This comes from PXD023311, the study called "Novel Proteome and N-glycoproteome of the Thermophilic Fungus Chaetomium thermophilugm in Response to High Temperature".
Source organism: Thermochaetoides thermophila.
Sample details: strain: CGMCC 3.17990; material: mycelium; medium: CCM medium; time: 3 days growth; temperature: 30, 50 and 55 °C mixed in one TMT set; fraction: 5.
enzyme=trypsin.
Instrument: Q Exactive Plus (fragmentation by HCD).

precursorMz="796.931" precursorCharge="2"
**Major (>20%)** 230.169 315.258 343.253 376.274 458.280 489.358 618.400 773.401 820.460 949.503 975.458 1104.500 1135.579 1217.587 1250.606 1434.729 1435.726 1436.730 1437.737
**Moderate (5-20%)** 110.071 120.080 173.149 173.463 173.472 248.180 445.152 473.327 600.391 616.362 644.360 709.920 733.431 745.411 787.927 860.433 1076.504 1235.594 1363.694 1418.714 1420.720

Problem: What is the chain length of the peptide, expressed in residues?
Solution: It contains 9 residues.

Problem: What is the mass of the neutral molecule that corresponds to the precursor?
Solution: It comes to 1591.847 Da, via (m/z − 1.00728) × 2.

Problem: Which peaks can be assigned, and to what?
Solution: 230.17 cleaved tag, 315.26 a1, 343.25 b1, 376.27 y1, 458.28 b2, 489.36 y2, 600.39 y3-H2O, 616.36 a3, 618.40 y3, 644.36 b3, 733.43 y4, 745.41 a4, 773.40 b4, 787.93 prec-H2O++, 820.46 y5, 860.43 b5, 949.50 y6, 975.46 b6, 1076.50 a7, 1104.50 b7, 1135.58 y7, 1217.59 b8, 1250.61 y8

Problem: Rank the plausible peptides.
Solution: (tmt)-IDWESDEIK(tmt)
P(correct): 99%

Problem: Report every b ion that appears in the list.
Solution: b1, b2, b3, b4, b5, b6, b7 and b8.

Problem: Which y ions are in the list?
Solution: y1, y2, y3, y4, y5, y6, y7 and y8.